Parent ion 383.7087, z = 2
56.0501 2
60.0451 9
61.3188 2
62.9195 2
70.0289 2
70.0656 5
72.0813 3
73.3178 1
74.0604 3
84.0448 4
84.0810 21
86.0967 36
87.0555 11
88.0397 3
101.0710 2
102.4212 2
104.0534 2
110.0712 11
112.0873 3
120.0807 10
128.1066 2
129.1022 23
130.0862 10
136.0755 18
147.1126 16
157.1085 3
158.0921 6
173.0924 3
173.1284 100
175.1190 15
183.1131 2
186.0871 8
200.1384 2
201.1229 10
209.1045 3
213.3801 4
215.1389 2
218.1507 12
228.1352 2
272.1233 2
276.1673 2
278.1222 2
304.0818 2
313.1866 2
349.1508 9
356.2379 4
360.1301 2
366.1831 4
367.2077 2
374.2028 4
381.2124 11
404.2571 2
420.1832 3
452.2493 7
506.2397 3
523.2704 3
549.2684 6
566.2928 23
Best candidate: SLNAYAK [99%]
PTMs: none | Chemical formula: C34H55N9O11 | Error: +1.0 ppm | Cleavages seen: 5 of 6 | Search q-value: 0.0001 | Neutral mass: 765.403 Da
What each peak is:
56.0501 2 ?
60.0451 9 a1
61.3188 2 ?
62.9195 2 ?
70.0289 2 ?
70.0656 5 ?
72.0813 3 ?
73.3178 1 ?
74.0604 3 ?
84.0448 4 ?
84.0810 21 immonium K-NH3
86.0967 36 immonium L/I
87.0555 11 immonium N
88.0397 3 ?
101.0710 2 ?
102.4212 2 ?
104.0534 2 ?
110.0712 11 ?
112.0873 3 ?
120.0807 10 ?
128.1066 2 ?
129.1022 23 y1-H2O
130.0862 10 y1-NH3
136.0755 18 immonium Y
147.1126 16 y1
157.1085 3 ?
158.0921 6 internal NA-CO
173.0924 3 ?
173.1284 100 a2
175.1190 15 ?
183.1131 2 b2-H2O
186.0871 8 internal NA
200.1384 2 y2-H2O
201.1229 10 b2
209.1045 3 ?
213.3801 4 ?
215.1389 2 ?
218.1507 12 y2
228.1352 2 internal LN
272.1233 2 ?
276.1673 2 ?
278.1222 2 ?
304.0818 2 ?
313.1866 2 ?
349.1508 9 internal NAY
356.2379 4 ?
360.1301 2 ?
366.1831 4 ?
367.2077 2 ?
374.2028 4 ?
381.2124 11 y3
404.2571 2 ?
420.1832 3 ?
452.2493 7 y4
506.2397 3 ?
523.2704 3 ?
549.2684 6 b5
566.2928 23 y5

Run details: The sample analysed here came from Maribacter sp. MAR_2009_72. Recorded for this sample: strain: MAR_2009_72 (DSM 29384); material: cells; medium: HaHa_100V with 0.3 g/L casamino acids; treatment: galactose; dose: 2 g/L; time: harvest at OD600 0.25. Proteolytic enzyme: trypsin. Fragmentation was carried out by HCD, with Q Exactive HF as the instrument.